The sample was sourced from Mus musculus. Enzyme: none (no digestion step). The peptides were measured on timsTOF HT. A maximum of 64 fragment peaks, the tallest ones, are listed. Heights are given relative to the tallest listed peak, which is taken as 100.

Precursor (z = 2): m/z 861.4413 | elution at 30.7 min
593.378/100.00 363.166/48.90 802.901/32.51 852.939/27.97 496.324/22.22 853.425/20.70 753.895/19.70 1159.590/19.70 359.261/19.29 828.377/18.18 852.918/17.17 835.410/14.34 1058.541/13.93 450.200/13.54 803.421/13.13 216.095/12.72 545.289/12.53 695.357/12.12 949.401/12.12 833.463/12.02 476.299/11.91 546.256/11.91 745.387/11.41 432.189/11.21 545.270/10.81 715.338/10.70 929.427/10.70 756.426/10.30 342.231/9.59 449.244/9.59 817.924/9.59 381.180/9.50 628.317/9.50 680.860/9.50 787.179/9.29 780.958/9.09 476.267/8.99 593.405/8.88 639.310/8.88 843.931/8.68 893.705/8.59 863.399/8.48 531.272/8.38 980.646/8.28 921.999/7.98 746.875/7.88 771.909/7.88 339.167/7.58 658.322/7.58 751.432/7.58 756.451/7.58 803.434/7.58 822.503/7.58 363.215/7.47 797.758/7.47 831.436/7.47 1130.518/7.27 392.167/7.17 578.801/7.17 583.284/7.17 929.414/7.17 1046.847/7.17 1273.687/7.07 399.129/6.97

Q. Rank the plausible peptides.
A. SQFSLTNGMYPHKLV, high

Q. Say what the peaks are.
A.
- b2, 216.095
- y3, 359.261
- b3, 363.166
- internal PHK, 363.215
- internal MYP, 392.167
- b4-18, 432.189
- b4, 450.200
- internal PHKL, 476.299
- y4, 496.324
- b5-18, 545.270
- b5-17, 546.256
- y5, 593.378
- y11-17^2+, 628.317
- y13-17^2+, 745.387
- y13^2+, 753.895
- y6, 756.451
- b14^2+, 802.901
- y14^2+, 817.924
- b8, 835.410
- precursor-17^2+, 852.918
- precursor-17^2+ iso1, 853.425
- b9-17, 949.401
- y9, 1058.541
- y10, 1159.590

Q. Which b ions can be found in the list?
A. b2, b3, b4, b8 and b14.

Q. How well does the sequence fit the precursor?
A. theoretical_mz=861.4376; error=+4.3 ppm.

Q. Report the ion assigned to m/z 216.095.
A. Ion: b2. m/z: 216.095. Corresponds to the first 2 residues (SQ), charge 1+.

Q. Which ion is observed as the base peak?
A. That's y5 at m/z 593.378, in other words the last 5 residues (PHKLV), charge 1+.